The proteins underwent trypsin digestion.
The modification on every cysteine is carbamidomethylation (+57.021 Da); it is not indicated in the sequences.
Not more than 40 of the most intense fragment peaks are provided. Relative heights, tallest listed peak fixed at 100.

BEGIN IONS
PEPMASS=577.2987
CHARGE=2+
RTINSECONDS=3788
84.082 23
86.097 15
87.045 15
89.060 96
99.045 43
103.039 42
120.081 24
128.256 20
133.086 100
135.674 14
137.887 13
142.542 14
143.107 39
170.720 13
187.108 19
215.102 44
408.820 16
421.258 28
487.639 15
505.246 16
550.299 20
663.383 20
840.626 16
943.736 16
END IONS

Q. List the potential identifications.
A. {"VDEFLEVFR": 0.98}

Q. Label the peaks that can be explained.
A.
- b(2)+, 215.10
- y(3)+, 421.26
- imm. F, 120.08
- y(5)+, 663.38
- y(4)+, 550.30
- a(2)+, 187.11
- imm. L/I, 86.10

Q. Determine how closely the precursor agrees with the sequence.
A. The error is +1.1 ppm relative to the theoretical m/z of 577.2980.

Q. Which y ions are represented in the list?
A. y3, y4 and y5.